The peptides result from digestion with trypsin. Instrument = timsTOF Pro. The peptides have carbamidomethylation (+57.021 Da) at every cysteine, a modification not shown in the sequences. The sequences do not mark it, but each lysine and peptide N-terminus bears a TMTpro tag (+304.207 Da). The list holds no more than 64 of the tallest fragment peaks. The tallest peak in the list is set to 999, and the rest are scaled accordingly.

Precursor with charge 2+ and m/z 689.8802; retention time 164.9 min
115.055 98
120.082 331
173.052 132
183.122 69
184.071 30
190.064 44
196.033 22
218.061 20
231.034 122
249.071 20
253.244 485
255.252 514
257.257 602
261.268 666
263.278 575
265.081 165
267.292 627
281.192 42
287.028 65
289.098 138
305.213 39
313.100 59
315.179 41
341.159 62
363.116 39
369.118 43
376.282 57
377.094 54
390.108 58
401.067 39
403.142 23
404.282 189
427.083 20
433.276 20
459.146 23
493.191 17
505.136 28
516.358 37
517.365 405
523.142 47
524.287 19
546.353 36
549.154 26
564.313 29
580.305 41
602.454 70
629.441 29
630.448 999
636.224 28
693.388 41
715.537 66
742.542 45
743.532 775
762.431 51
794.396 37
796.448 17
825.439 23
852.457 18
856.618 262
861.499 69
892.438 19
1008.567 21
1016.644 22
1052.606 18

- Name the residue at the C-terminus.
  D (aspartate).

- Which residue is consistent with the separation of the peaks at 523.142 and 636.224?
  The interval measures 113.082 and matches leucine or isoleucine (L/I), residue mass 113.084.

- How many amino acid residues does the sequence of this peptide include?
  Its length is 10 residues.

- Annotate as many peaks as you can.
  y2 249.071
y4 363.116
y5 523.142
y6 636.224
b1 404.282
b2 517.365
b3 630.448
b4 743.532
b5 856.618
b6 1016.644
y5-H2O 505.136
a1 376.282
a3 602.454
a4 715.537
internal CGGD 390.108
whole tag 305.213

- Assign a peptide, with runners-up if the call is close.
  VLLILCGGDD
Posterior probability: 0.99

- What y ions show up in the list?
  y2, y4, y5 and y6.

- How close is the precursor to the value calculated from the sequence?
  The m/z should be 689.8822 in theory, so the error is -2.9 ppm.

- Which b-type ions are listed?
  b1, b2, b3, b4, b5 and b6.

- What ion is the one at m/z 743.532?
  The annotation at m/z 743.532 is b4, which stands for the first 4 residues (VLLI), charge 1+.